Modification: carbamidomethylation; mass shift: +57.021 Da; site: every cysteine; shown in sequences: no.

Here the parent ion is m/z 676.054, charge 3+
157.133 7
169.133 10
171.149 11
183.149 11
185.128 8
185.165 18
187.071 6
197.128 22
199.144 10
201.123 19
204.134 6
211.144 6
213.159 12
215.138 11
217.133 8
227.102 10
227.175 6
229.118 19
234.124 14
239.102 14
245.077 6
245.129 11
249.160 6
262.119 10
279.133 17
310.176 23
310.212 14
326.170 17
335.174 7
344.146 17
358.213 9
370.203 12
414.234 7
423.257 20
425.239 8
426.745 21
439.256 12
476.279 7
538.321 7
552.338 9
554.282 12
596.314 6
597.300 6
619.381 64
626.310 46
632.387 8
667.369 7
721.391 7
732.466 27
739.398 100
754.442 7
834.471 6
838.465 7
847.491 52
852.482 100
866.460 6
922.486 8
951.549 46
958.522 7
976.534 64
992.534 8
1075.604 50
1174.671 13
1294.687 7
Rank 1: N(+0.98)GKPEVILVVEDLPVIYK - 95%
Molecular formula: C95H156N20O28
Intensity explained: 80%
Bond coverage: 10 of 17
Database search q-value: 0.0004
Protein match: Outer membrane protein assembly factor BamA (omp, O67326)
Residues: 79-96
Residues whose order the peaks leave open: N1-V6, P14-V15, Y17-K18
Fragment assignments:
y2 +YK	310.176
y3 +I	423.257
y5 +PV	619.381
y6 +L	732.466
y7 +D	847.491
y8 +E	976.534
y9 +V	1075.604
y10 +V	1174.671
b6	626.310
b7 +I	739.398
b7^2+	370.203
b8 +L	852.482
b8^2+	426.745
b9 +V	951.549
b9^2+	476.279
b12 +VED	1294.687
y8-H2O	958.522
b7-H2O	721.391
b8-H2O	834.471
internal PV-CO	169.133
internal VV-CO	171.149
internal LP-CO	183.149
internal VI-CO	185.165
internal PV	197.128
internal VV	199.144
internal EV-CO	201.123
internal LP	211.144
internal VI	213.159
internal PE	227.102
internal IL	227.175
internal EV	229.118
internal ED	245.077
internal LPV	310.212
internal PEV	326.170
internal VED	344.146
internal DLPV	425.239
internal PEVI	439.256
internal PEVIL	552.338

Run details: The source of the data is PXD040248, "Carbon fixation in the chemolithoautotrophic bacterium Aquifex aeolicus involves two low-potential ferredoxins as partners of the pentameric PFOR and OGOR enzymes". Sampled organism(s): Aquifex aeolicus. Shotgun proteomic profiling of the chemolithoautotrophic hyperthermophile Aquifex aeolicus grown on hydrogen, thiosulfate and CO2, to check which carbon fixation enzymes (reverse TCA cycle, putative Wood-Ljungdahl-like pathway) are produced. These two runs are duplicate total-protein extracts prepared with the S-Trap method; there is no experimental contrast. Experimental condition: strain: VF5; material: cells; medium: SME mineral medium with thiosulfate under H2/CO2; time: late exponential phase; extract: total protein extract (5% SDS), S-Trap digestion. Digestion was done with trypsin. MS/MS on Q Exactive, fragmentation by HCD.